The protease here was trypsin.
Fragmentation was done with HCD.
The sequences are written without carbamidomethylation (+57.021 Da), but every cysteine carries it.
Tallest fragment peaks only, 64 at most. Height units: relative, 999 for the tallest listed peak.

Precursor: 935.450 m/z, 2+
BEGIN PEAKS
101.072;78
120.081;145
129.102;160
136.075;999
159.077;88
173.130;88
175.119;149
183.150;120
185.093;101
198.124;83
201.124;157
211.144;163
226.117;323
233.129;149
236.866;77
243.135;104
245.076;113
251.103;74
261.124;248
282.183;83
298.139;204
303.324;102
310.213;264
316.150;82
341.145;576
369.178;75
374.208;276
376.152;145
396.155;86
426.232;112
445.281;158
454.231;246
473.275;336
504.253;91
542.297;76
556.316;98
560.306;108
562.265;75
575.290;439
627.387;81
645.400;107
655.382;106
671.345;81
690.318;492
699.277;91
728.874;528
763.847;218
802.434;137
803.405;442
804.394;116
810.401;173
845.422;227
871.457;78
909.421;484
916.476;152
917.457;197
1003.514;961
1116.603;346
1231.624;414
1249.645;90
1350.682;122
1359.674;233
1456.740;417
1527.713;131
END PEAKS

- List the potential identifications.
  YSYPQDISLLDASNQR
Confidence: very high, 99%

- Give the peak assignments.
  {"136.08": "Y immonium", "1003.51": "y9", "341.15": "internal PQD", "728.87": "y13^2", "690.32": "y6", "803.41": "y7", "575.29": "y5", "1456.74": "y13", "1231.62": "y11", "1116.60": "y10", "226.12": "internal PQ", "261.12": "internal YP", "454.23": "internal PQDI", "1359.67": "y12", "298.14": "internal DIS-18", "810.40": "y14^2", "201.12": "internal IS", "916.48": "y8", "175.12": "y1", "233.13": "internal YP-28", "504.25": "y4", "173.13": "internal IS-28", "159.08": "internal AS", "396.16": "b3-18", "198.12": "internal PQ-28", "316.15": "internal DIS", "671.35": "y12-18^2", "101.07": "Q immonium", "251.10": "b2"}

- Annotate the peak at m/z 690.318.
  Peak m/z 690.318 -> y6: the last 6 residues (DASNQR), charge 1+.

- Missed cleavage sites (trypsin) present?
  None were missed.

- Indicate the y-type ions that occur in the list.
  y1, y4, y5, y6, y7, y8, y9, y10, y11, y12, y13 and y14.